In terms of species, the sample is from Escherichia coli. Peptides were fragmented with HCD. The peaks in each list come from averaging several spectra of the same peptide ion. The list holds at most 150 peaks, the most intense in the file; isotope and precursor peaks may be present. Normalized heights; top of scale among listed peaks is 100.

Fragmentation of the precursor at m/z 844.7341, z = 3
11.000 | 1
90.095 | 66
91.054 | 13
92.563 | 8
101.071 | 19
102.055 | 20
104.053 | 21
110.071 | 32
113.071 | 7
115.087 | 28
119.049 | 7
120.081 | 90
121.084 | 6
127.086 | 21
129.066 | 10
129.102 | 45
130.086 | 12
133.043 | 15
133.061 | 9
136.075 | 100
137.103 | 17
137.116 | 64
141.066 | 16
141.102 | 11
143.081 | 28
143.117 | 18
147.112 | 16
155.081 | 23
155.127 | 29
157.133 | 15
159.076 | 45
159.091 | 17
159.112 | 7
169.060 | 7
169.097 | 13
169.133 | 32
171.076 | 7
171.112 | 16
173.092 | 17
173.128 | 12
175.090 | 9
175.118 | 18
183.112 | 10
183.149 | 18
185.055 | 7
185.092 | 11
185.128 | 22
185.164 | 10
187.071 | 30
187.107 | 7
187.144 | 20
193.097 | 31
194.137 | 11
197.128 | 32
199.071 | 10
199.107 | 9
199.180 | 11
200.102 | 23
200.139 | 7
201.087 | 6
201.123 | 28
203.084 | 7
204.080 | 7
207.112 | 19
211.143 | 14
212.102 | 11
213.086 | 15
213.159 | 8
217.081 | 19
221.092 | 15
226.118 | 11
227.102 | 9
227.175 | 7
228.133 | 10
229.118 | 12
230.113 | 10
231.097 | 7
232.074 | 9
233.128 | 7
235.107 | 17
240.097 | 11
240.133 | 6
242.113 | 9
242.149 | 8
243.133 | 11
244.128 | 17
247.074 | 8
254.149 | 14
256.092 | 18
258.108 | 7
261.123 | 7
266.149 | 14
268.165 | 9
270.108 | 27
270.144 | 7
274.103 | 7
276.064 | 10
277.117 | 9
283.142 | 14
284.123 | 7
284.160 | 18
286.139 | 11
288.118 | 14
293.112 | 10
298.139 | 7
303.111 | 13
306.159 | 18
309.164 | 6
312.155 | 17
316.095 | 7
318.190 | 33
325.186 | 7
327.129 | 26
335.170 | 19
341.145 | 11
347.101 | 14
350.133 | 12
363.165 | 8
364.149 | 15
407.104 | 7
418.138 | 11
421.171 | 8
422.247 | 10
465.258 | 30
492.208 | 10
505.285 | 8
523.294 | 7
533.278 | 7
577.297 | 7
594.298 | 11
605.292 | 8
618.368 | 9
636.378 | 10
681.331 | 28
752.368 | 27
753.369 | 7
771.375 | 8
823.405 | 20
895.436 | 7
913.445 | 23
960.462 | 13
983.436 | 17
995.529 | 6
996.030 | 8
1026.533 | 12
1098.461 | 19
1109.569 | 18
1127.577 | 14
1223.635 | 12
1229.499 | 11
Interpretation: AAGYELGKDITLAMDC[Carbamidomethyl]AASEFYK[Label:13C(6)15N(2)]
Chance of being right: 0.99
Modified residues: carbamidomethylation on C16 and a heavy SILAC label on K23
Molecular formula: C105[13C]6H170N24[15N]2O37S2
Monoisotopic mass: 2531.1804 Da
Matched intensity: 35%
From protein: Enolase (eno, P0A6P9)
Position in protein: 232-254
Protein's organism: Escherichia coli
Interpreted peaks:
mz,ion
155.127,y1
318.190,y2
465.258,y3
594.298,y4
681.331,y5
752.368,y6
823.405,y7
983.436,y8
1098.461,y9
1229.499,y10
143.081,b2
200.102,b3
363.165,b4
492.208,b5
605.292,b6
137.116,y1-H2O
115.087,a2
335.170,a4
577.297,a6
212.102,internal AAS-H2O
230.113,internal AAS
270.108,internal ASE-H2O
288.118,internal ASE
303.111,internal C[Carbamidomethyl]AA
347.101,internal DC[Carbamidomethyl]A
350.133,internal GYE
364.149,internal SEF
407.104,internal MDC[Carbamidomethyl]
418.138,internal DC[Carbamidomethyl]AA
421.171,internal AGYE
102.055,immonium E
104.053,immonium M
120.081,immonium F
133.043,immonium C(cam)
136.075,immonium Y
121.084,immonium F isotope
753.369,y6 isotope